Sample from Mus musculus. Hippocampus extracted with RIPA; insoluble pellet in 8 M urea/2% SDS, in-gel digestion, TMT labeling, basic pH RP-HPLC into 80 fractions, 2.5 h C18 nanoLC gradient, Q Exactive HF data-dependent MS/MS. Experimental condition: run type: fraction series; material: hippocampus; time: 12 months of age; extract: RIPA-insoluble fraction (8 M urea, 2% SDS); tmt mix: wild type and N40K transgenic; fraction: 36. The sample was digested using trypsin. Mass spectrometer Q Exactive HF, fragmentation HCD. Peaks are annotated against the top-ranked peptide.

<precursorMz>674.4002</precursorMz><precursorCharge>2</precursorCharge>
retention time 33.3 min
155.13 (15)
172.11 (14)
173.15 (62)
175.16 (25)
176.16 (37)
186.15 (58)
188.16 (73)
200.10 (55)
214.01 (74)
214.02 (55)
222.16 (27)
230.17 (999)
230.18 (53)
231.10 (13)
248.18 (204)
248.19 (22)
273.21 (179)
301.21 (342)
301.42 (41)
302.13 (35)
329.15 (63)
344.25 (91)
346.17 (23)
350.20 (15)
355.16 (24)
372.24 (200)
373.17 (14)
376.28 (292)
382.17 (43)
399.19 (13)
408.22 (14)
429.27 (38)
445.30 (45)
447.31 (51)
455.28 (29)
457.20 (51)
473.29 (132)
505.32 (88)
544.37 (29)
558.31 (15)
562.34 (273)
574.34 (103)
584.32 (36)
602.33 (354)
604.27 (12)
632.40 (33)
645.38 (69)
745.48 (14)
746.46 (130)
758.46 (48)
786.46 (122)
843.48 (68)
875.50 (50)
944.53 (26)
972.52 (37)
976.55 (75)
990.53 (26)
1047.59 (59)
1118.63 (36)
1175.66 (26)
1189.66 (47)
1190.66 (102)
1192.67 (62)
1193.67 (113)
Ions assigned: 230.17 is whole tag, 231.10 is internal-TE, 273.21 is a1, 301.21 is b1, 302.13 is internal-ATE, 344.25 is a2, 372.24 is b2, 373.17 is internal-ATEA, 376.28 is y1, 445.30 is a3, 455.28 is b3-H2O, 473.29 is b3, 505.32 is y2, 562.34 is y3, 574.34 is a4, 584.32 is b4-H2O, 602.33 is b4, 746.46 is y5, 758.46 is a6, 786.46 is b6, 843.48 is b7, 875.50 is y6, 944.53 is a8, 972.52 is b8, 976.55 is y7, 1047.59 is y8
Rank 1: [TMT6plex]-AATEALGEK[TMT6plex]
Certainty: high
Elemental formula: C53[13C]8H104N12[15N]2O19 | Theoretical neutral mass: 1346.7811 Da | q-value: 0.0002 | Protein: Myosin phosphatase Rho-interacting protein (Mprip, P97434) | Neutral mass: 1346.786 Da | Residues the ladder does not order: A5-L6